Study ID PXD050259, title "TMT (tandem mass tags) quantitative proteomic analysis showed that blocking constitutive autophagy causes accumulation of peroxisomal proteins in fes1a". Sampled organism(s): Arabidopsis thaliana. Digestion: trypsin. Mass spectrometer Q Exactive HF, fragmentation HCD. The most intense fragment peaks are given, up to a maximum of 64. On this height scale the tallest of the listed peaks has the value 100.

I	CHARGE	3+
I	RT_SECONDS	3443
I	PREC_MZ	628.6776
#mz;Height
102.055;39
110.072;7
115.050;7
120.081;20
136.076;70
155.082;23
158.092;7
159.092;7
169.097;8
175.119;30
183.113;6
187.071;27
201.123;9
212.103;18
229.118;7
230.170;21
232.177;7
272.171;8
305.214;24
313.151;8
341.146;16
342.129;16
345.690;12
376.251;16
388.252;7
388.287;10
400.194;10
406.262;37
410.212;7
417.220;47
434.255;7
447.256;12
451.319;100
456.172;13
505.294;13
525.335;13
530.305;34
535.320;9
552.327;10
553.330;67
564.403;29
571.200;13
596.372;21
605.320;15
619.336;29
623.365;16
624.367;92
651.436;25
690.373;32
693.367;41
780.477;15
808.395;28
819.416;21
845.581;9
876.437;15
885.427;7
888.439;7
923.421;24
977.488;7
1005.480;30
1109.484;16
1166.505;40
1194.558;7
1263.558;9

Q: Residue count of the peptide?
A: Length: 12 residues.

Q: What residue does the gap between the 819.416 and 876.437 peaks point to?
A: The residue matching the gap of 57.021 is glycine (G), residue mass 57.021.

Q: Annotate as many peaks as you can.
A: immonium E at 102.055, tag ion at 305.214, b1 at 376.251, y1 at 451.319, b2 at 505.294, y2 at 564.403, b3 at 619.336, y3 at 651.436, b4 at 690.373, y4 at 780.477, b5 at 819.416, b6 at 876.437, a7 at 977.488, b7 at 1005.480

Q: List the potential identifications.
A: [TMTpro]-AENAEGEVESLK[TMTpro] [very strong, 99%]
Probable second peptide in the scan: [TMTpro]-TFAPGGEDDYLGGQR, 3+, precursor 629.65. Ions: y1 at 175.119, y4 at 417.220, y5 at 530.305, b2 at 553.330, b3 at 624.367, y6 at 693.367, y7 at 808.395, y8 at 923.421, y10 at 1109.484, y11 at 1166.505, b9 at 1194.558, y12 at 1263.558